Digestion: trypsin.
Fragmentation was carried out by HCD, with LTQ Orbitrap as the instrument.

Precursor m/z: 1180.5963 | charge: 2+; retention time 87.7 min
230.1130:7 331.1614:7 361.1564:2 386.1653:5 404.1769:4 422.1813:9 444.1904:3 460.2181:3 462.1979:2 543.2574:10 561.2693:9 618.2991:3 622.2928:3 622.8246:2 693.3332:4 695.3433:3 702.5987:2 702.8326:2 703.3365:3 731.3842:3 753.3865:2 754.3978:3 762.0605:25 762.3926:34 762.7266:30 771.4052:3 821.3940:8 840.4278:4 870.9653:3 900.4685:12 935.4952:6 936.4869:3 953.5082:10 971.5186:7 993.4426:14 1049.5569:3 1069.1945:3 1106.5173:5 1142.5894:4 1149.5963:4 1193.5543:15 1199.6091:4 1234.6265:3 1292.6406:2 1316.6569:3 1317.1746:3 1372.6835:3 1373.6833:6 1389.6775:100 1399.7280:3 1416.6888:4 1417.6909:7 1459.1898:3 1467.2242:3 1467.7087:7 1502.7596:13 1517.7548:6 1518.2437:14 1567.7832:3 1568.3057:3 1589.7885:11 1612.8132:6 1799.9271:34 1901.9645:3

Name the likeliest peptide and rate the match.
VMTQTPLSLPVSLGDQASISC[Carbamidomethyl]R
Estimated confidence: near certain, 99%

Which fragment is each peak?
internal-TQ: 230.1130
internal-TQT: 331.1614
y3: 422.1813
b4: 460.2181
internal-MTQT: 462.1979
b5-H2O: 543.2574
b5: 561.2693
y5: 622.2928
y6: 693.3332
y13 2+: 695.3433
b7-H2O: 753.3865
b7: 771.4052
y7: 821.3940
b8-H2O: 840.4278
y17 2+: 900.4685
b9-H2O: 953.5082
b9: 971.5186
y9: 993.4426
y10: 1106.5173
y11: 1193.5543
y13: 1389.6775
y14: 1502.7596
y15: 1589.7885
y17: 1799.9271

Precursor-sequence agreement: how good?
m/z calculated: 1180.6011. Resulting error: -4.0 ppm.

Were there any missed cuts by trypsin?
Missed sites: 0.